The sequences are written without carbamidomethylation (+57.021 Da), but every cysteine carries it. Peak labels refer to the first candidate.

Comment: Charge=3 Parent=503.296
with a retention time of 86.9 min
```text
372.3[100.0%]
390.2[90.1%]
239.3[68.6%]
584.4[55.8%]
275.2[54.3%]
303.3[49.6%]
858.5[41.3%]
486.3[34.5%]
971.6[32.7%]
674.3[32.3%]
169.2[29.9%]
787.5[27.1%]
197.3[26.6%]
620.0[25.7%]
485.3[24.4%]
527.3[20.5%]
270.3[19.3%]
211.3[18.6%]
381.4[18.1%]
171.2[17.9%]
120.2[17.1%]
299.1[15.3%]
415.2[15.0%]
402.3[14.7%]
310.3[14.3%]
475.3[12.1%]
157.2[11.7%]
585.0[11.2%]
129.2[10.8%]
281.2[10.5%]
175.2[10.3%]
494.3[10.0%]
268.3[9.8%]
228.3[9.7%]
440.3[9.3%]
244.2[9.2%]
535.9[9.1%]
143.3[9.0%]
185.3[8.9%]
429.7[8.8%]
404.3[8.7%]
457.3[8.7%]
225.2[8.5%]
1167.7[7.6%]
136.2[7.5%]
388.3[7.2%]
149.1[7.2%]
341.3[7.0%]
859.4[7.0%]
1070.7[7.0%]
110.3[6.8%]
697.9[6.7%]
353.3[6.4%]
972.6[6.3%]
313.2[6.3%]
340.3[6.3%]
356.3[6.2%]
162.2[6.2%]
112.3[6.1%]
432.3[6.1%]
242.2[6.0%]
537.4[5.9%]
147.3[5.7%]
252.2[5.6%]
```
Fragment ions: y1 (175.2); y2 (303.3); y3 (440.3); y4 (527.3); y5 (674.3); y6 (787.5); y7 (858.5); y7^2+ (429.7); y8 (971.6); y8^2+ (486.3); y9 (1070.7); y9^2+ (535.9); y10 (1167.7); y10^2+ (584.4); y10^3+ (390.2); y11^2+ (620.0); y13^2+ (697.9); b2 (171.2); b3 (270.3); b4 (341.3); b6 (537.4); y1-18 (157.2); b3-18 (252.2); a3 (242.2); a4 (313.2); immonium F (120.2); y7 iso1 (859.4); y8 iso1 (972.6)
Matches:
1. LGVAPVLALFSHQR: firm
Molecular formula: C70H114N20O17; Explained intensity: 49%; Cleavages seen: 13 of 13; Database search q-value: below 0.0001; Measured neutral mass: 1506.866 Da; Residues whose order the peaks leave open: none

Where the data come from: In terms of species, the sample is from Salmonella phage SPN3US. The sample: material: cells; medium: M9CA medium with glucose. Protease for the digest: trypsin. MS instrument: Orbitrap Fusion Lumos. Fragment masses are of low resolution, good to about 0.5 m/z.